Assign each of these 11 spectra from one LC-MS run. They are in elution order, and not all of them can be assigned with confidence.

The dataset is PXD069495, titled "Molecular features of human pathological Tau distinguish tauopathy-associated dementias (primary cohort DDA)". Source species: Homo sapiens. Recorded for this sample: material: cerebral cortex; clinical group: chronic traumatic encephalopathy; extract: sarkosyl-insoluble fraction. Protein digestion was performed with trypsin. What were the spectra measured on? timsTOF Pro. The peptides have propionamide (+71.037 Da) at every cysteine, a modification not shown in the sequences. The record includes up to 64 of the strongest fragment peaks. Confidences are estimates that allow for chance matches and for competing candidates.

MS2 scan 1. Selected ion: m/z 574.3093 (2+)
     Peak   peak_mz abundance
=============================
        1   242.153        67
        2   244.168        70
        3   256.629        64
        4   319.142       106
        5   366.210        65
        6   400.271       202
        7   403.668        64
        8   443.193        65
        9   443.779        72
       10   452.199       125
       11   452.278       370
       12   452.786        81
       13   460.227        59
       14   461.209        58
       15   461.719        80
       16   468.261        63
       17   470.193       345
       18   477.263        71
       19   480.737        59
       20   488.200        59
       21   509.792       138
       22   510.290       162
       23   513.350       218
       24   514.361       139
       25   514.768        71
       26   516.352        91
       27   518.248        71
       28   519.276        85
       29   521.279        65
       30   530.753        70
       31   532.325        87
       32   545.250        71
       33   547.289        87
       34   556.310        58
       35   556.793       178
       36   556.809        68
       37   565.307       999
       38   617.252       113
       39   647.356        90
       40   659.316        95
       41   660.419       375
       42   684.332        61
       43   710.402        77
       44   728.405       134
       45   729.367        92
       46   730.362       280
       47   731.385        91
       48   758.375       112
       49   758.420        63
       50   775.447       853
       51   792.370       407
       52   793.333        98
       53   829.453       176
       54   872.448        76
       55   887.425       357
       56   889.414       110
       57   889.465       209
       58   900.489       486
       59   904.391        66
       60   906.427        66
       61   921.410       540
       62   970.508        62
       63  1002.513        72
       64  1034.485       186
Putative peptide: EN[Deamidated]KDFIRPK
Estimated probability: 99%
Theoretical neutral mass: 1146.6033 Da; Bonds covered: 7 of 8; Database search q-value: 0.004
Fragment annotation: 244.17 [y2], 400.27 [y3], 513.35 [y4], 660.42 [y5], 775.45 [y6], 452.28 [y7^2], 509.79 [y8^2], 488.20 [b4], 758.42 [y6-NH3], 470.19 [b4-H2O], 617.25 [b5-H2O], 887.43 [b7-NH3], 565.31 [p-H2O^2], 510.29 [y8^2 13C]

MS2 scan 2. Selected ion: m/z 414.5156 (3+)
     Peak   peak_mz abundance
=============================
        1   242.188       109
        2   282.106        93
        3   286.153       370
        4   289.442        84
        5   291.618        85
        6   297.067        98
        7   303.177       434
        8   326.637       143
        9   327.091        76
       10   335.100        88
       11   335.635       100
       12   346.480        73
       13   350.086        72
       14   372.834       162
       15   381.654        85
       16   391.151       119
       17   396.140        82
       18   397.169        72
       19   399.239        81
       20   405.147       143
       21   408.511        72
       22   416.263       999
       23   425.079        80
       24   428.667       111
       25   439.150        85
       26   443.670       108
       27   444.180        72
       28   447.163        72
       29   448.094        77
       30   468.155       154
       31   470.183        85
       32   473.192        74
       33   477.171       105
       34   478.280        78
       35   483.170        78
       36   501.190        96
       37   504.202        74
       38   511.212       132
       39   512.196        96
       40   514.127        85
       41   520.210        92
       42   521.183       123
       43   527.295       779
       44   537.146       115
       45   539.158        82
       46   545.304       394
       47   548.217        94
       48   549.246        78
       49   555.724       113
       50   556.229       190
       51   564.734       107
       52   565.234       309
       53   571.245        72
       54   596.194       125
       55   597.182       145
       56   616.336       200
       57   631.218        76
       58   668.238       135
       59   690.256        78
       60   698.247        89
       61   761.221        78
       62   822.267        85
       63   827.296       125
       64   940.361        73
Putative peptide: LKDSEAELQR and an iron(III) ion in place of three protons (+52.911 Da), position not fixed by the fragments
Estimated probability: 90%
Fragment annotation: 303.18 [y2], 416.26 [y3], 545.30 [y4], 616.34 [y5], 564.73 [y9^2], 242.19 [b2], 470.18 [b8^2], 286.15 [y2-NH3], 399.24 [y3-NH3], 527.30 [y4-H2O], 555.72 [y9-H2O^2], 408.51 [p-H2O^3]

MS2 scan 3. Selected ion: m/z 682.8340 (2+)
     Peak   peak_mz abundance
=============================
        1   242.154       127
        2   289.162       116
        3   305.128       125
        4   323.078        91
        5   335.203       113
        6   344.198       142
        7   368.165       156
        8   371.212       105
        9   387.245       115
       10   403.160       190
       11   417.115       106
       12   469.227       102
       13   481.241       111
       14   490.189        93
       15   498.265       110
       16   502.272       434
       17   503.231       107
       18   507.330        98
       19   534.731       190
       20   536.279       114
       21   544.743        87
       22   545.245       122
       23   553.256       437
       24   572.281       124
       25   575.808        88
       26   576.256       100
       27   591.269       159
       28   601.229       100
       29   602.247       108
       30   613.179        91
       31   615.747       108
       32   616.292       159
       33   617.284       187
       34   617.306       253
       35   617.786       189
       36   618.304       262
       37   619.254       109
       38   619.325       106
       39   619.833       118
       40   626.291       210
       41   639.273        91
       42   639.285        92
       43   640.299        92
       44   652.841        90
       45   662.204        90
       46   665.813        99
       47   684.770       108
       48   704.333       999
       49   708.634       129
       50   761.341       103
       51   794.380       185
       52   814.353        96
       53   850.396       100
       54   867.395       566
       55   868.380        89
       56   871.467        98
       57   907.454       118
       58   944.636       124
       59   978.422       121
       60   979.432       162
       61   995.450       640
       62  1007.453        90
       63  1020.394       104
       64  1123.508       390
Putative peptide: IQQQYSDVNNR
Estimated probability: 99%
Theoretical neutral mass: 1363.6480 Da; Bonds covered: 8 of 10; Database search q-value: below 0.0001
Fragment annotation: 289.16 [y2], 502.27 [y4], 617.31 [y5], 704.33 [y6], 867.40 [y7], 995.45 [y8], 1123.51 [y9], 626.29 [y10^2], 242.15 [b2], 498.27 [b4], 978.42 [y8-NH3], 553.26 [y9-H2O^2], 617.28 [y10-H2O^2], 617.79 [y10-NH3^2], 481.24 [b4-NH3]

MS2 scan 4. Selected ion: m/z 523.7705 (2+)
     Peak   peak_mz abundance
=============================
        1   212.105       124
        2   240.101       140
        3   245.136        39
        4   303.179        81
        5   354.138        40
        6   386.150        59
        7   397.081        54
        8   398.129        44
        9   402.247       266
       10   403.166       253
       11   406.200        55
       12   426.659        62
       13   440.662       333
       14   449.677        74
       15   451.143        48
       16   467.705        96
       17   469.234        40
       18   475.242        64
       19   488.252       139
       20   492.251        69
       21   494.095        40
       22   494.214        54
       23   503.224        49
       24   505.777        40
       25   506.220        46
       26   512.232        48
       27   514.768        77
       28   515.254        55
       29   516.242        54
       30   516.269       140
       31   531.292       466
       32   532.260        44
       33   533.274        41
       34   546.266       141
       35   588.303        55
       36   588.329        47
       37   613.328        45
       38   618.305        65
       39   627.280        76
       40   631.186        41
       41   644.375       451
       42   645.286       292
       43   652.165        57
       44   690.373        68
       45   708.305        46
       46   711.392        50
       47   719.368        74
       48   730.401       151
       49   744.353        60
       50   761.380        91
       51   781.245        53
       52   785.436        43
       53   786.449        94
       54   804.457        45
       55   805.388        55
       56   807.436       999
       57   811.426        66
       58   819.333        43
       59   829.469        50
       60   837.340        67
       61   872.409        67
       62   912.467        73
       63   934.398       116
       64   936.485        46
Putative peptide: QE[Dehydrated]YLEVQR
Estimated probability: 80%
Fragment annotation: 303.18 [y2], 402.25 [y3], 531.29 [y4], 644.38 [y5], 807.44 [y6], 240.10 [b2], 403.17 [b3], 516.24 [b4], 645.29 [b5], 744.35 [b6], 872.41 [b7], 627.28 [b5-H2O], 212.11 [a2], 488.25 [a4], 514.77 [p-H2O^2], 515.25 [p-NH3^2], 406.20 [YLE internal]

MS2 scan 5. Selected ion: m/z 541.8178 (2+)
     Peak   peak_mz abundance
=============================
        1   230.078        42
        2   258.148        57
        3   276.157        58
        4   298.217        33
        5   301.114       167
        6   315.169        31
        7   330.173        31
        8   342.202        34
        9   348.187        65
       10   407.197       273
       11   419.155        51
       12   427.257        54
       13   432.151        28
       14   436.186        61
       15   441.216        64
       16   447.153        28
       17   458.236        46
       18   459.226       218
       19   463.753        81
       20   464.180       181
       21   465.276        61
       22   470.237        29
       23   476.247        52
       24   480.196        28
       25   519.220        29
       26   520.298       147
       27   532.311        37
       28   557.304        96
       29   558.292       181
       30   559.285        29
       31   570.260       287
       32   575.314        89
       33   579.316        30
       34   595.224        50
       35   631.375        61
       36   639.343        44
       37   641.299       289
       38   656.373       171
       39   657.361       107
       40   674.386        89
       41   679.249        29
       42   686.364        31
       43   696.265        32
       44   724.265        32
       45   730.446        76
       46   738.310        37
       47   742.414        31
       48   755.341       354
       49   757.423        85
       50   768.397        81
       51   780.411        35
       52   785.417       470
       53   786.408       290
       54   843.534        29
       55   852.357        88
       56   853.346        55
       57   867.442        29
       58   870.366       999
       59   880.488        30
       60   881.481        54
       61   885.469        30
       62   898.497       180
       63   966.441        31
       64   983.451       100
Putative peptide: ALLE[Dehydrated]VVQSGGK
Estimated probability: 35%
Fragment annotation: 348.19 [y4], 476.25 [y5], 575.31 [y6], 674.39 [y7], 785.42 [y8], 898.50 [y9], 298.22 [b3], 330.17 [y4-H2O], 458.24 [y5-H2O], 459.23 [y5-NH3], 557.30 [y6-H2O], 558.29 [y6-NH3], 656.37 [y7-H2O], 657.36 [y7-NH3], 768.40 [y8-NH3], 880.49 [y9-H2O], 881.48 [y9-NH3], 315.17 [VQS internal]

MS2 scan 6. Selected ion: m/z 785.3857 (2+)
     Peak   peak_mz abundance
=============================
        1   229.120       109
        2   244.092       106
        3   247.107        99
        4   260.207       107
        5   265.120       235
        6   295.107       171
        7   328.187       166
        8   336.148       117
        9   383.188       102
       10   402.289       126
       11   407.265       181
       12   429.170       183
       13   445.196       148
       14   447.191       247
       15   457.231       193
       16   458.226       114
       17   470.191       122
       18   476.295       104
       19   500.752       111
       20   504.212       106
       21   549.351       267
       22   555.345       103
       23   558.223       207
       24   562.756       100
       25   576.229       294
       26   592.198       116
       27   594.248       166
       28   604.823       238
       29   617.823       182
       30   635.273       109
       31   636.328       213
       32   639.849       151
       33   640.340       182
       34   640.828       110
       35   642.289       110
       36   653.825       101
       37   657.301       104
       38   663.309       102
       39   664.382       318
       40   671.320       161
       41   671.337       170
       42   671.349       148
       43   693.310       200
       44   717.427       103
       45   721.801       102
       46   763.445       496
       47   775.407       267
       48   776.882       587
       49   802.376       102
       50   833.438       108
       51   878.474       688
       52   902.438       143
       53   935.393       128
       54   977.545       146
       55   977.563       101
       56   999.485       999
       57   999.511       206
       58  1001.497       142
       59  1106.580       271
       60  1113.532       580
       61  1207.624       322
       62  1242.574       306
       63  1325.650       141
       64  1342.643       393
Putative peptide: VEVENPEHNDFLK
Estimated probability: 99%
Theoretical neutral mass: 1568.7471 Da; Bonds covered: 7 of 12; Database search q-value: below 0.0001
Fragment annotation: 407.27 [y3], 636.33 [y5], 902.44 [y7], 999.49 [y8], 1113.53 [y9], 1242.57 [y10], 671.32 [y11^2], 229.12 [b2], 328.19 [b3], 457.23 [b4], 470.19 [ENPE internal]

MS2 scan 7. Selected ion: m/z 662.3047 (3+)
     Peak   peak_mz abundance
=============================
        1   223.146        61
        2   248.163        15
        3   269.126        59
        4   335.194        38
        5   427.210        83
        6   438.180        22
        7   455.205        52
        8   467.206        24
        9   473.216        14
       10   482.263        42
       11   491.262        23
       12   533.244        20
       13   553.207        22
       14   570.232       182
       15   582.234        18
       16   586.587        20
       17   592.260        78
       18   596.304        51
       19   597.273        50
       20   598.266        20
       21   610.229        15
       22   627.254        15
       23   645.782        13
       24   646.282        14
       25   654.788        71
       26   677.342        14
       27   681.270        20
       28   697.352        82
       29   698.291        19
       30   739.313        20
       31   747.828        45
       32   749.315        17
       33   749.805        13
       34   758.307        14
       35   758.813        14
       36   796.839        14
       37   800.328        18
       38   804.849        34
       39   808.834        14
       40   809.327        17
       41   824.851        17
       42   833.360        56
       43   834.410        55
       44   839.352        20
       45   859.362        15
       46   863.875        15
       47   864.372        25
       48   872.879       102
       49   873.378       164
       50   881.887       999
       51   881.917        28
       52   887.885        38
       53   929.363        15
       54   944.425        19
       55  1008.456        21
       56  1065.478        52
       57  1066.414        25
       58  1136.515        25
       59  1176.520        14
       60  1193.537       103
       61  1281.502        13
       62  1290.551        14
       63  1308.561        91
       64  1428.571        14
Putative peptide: none found

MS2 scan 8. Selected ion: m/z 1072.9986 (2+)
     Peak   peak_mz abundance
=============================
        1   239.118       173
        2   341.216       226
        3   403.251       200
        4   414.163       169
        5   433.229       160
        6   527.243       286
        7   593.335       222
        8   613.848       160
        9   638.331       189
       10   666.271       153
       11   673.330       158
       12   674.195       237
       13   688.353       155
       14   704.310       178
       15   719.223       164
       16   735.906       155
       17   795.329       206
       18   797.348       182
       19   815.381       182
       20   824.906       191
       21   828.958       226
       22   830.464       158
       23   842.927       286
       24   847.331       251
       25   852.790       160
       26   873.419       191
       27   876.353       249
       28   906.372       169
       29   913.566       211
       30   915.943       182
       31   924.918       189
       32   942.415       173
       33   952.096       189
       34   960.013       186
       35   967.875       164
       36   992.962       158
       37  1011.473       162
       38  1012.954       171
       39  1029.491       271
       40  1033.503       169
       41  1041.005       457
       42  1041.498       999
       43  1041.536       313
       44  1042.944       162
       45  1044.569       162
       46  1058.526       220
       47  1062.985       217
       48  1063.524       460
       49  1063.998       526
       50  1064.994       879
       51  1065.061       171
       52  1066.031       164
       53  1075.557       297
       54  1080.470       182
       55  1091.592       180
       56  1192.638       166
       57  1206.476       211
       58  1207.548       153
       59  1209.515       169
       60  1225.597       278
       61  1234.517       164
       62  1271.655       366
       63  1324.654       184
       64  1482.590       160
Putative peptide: GALM[Oxidation]AN[Deamidated]FLTQGQVCCNGTR selected as M+2
Estimated probability: 25%
Other contenders: MREQERQASGGGELFFM[Oxidation]R (confidence 20%)
Fragment annotation under the best match: 795.33 [y6], 1207.55 [y10], 942.42 [y16-H2O^2], 704.31 [b7-H2O], 1062.99 [p-H2O^2]

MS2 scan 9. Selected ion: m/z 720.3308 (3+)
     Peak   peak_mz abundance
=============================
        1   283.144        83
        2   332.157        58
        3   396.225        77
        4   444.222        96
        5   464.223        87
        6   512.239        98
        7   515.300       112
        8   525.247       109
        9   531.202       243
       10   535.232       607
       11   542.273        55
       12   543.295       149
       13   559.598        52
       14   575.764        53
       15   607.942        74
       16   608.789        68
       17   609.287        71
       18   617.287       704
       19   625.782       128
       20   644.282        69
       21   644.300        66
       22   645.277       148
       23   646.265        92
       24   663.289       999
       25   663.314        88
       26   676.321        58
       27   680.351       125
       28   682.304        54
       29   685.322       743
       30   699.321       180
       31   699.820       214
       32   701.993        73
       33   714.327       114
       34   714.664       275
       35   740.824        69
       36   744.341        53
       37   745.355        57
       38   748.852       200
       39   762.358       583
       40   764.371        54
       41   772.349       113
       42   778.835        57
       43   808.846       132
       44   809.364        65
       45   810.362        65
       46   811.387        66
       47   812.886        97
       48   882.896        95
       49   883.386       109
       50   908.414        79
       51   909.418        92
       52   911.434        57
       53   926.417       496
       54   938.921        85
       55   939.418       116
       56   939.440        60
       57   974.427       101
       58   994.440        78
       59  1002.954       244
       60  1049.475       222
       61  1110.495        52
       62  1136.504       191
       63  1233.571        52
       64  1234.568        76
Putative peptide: GPQLFHMDPSGT[Dehydrated]FVQCDAR
Estimated probability: 85%
Theoretical neutral mass: 2157.9724 Da; Bonds covered: 13 of 18; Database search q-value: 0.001
Fragment annotation: 535.23 [y4], 663.29 [y5], 762.36 [y6], 909.42 [y7], 1049.48 [y9], 525.25 [y9^2], 1136.50 [y10], 1233.57 [y11], 617.29 [y11^2], 808.85 [y14^2], 938.92 [y16^2], 1002.95 [y17^2], 283.14 [b3], 396.23 [b4], 543.30 [b5], 680.35 [b6], 811.39 [b7], 926.42 [b8], 512.24 [b9^2], 1110.50 [b10], 625.78 [b12^2], 699.32 [b13^2], 748.85 [b14^2], 812.89 [b15^2], 645.28 [y5-H2O], 646.27 [y5-NH3], 744.34 [y6-H2O], 994.44 [y17-NH3^2], 663.31 [b6-NH3], 908.41 [b8-H2O], 575.76 [b11-NH3^2], 515.30 [a5], 714.33 [p-H2O^3], 714.66 [p-NH3^3], 531.20 [FHMD internal], 699.82 [b13^2 13C], 939.42 [y16^2 13C], 1234.57 [y11 13C]

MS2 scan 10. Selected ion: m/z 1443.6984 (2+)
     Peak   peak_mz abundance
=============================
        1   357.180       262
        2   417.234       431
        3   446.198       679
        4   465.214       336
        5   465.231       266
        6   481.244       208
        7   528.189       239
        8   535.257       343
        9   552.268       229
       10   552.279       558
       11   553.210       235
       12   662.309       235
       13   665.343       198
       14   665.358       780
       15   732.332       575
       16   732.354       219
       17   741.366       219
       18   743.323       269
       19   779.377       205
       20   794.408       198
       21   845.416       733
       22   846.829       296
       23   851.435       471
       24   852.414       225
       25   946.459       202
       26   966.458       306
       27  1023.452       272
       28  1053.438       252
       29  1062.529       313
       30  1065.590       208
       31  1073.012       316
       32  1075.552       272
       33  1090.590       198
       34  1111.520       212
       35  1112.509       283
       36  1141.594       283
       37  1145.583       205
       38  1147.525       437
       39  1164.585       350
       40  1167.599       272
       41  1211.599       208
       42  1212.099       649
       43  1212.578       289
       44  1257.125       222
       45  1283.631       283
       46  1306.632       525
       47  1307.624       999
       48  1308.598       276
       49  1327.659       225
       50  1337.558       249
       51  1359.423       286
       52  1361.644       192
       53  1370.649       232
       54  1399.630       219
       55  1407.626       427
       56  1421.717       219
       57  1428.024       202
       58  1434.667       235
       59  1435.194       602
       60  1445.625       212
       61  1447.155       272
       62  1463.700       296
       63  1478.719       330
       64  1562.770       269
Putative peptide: AYAASPTSITVTWETPVSGN[Deamidated]GEIQNYK selected as M+1
Estimated probability: 75%
Fragment annotation: 552.28 [y4], 665.36 [y5], 794.41 [y6], 851.44 [y7], 966.46 [y8], 1306.63 [y12], 1211.60 [y22^2], 662.31 [b7], 1478.72 [b14], 535.26 [y4-NH3], 446.20 [b5-H2O], 1145.58 [b12-H2O], 1434.67 [p-NH3^2], 357.18 [ASPT internal], 1212.10 [y22^2 13C], 1307.62 [y12 13C]

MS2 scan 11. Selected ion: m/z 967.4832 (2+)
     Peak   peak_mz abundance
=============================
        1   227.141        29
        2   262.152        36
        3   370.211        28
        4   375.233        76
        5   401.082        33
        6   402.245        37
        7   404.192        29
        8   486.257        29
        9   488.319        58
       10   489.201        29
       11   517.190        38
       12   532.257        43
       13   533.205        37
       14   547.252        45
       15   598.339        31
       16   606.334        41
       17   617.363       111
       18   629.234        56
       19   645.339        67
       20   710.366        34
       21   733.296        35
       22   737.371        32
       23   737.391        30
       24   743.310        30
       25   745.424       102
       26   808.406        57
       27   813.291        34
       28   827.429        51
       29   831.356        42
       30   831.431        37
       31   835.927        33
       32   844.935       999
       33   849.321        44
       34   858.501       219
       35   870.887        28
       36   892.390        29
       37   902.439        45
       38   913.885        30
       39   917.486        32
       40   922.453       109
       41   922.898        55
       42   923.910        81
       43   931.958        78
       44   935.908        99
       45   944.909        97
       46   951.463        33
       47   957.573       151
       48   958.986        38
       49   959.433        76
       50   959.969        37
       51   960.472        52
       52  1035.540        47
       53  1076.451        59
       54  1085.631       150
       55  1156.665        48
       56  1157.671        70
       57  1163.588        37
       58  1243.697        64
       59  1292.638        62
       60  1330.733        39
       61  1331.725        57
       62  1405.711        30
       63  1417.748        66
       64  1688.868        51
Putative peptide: unknown